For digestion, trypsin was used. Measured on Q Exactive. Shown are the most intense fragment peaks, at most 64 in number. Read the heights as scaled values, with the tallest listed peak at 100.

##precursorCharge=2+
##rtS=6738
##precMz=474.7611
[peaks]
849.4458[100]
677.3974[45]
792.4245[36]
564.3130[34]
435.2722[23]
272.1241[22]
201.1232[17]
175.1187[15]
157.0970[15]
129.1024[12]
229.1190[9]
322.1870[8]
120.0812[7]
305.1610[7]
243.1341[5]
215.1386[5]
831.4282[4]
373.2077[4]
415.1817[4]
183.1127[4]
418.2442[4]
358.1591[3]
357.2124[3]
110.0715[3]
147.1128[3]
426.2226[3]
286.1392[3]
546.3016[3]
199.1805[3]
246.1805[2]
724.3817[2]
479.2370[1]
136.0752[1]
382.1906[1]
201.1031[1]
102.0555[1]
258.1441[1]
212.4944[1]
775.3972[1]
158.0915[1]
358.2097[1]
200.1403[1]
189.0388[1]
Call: VGDLELFR - 0.99
Mods: none; Elemental formula: C43H69N11O13; Monoisotopic mass: 947.5076 Da; Bond coverage: 7 of 7; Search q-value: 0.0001; Stretches of unproven order: none
Interpreted peaks:
102.06 imm(E)
120.08 imm(F)
129.10 a2
157.10 b2
158.09 y1-NH3
175.12 y1
201.12 internal DL-CO
215.14 internal LE-CO
229.12 internal DL
243.13 internal LE
272.12 b3
286.14 internal GDL
305.16 y2-NH3
322.19 y2
358.16 internal DLE
415.18 internal GDLE
418.24 y3-NH3
435.27 y3
546.30 y4-H2O
564.31 y4
677.40 y5
775.40 y6-NH3
792.42 y6
831.43 y7-H2O
849.45 y7